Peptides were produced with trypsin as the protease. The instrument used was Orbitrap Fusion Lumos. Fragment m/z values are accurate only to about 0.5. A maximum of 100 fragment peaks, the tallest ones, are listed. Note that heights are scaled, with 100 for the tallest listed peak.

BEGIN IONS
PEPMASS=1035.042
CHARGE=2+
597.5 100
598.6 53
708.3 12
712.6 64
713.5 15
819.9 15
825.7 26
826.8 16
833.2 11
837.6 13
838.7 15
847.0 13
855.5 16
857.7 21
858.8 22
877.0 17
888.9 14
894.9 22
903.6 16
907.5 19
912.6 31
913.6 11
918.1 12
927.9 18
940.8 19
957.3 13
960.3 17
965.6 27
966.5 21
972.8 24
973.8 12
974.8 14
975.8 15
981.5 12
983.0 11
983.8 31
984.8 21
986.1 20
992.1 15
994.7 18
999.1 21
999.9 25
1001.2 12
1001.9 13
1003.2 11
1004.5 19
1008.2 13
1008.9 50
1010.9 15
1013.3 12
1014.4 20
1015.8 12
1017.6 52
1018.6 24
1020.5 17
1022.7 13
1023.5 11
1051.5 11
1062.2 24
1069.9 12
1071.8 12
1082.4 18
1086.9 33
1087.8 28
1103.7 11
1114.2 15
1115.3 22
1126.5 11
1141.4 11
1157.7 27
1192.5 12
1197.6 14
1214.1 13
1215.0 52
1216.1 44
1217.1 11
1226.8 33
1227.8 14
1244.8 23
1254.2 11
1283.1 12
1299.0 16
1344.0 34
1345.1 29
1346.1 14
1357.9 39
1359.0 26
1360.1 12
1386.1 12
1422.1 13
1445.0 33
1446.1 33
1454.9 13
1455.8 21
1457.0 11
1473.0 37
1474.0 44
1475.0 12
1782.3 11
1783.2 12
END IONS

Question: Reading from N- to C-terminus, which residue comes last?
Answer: R = arginine.

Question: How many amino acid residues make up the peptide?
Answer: Residue count: 19.

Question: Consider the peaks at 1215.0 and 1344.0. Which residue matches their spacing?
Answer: Observed 129.0, residue mass 129.0, matched to glutamate (E).

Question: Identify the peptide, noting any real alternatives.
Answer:
1. VFASGYTEGANFLDPLVLR, high, 99%

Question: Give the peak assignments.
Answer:
597.5,y5
712.6,y6
713.5,y6 M+1
825.7,y7
826.8,y7 M+1
833.2,y15^2+
837.6,b8-H2O
855.5,b8
912.6,b9
913.6,b9 M+1
972.8,y8
973.8,y8 M+1
983.8,b10
984.8,b10 M+1
1086.9,y9
1087.8,y9 M+1
1215.0,y11
1216.1,y11 M+1
1226.8,b12-H2O
1244.8,b12
1344.0,y12
1345.1,y12 M+1
1357.9,b13
1359.0,b13 M+1
1445.0,y13
1446.1,y13 M+1
1454.9,b14-H2O
1455.8,b14-NH3
1473.0,b14
1782.3,b17
1783.2,b17 M+1

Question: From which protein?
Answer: Uncharacterized protein (SELMODRAFT_116387, D8SG32), residues 238 to 256; the same sequence is also encoded elsewhere (other genes: 1).